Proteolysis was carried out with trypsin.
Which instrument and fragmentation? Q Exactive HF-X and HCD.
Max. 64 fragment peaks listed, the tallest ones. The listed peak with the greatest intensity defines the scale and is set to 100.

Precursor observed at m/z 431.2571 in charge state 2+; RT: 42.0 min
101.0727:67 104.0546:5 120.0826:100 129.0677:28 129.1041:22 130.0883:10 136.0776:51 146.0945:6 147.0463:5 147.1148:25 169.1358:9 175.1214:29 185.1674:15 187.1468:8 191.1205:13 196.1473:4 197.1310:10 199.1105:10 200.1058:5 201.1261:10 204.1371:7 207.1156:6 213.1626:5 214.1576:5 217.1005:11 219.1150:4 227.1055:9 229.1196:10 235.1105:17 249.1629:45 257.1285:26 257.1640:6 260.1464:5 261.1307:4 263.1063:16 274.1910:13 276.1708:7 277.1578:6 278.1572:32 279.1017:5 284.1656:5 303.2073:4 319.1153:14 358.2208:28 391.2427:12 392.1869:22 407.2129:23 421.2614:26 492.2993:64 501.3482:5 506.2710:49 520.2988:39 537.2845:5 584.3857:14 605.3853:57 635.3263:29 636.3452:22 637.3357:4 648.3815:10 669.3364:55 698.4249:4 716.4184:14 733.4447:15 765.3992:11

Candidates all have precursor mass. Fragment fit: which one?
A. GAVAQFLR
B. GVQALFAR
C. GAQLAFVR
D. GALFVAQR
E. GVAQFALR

Select C (GAQLAFVR). How many b and y ions does each candidate match? 3 for A, 1 for B, 8 for C, 3 for D and 1 for E.

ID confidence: very high, 99%
Peak identities: 175.1214 (y1+) | 274.1910 (y2+) | 421.2614 (y3+) | 492.2993 (y4+) | 605.3853 (y5+) | 733.4447 (y6+) | 129.0677 (b2+) | 257.1285 (b3+) | 257.1640 (y2-NH3+) | 716.4184 (y6-NH3+) | 101.0727 (a2+) | 120.0826 (imm(F))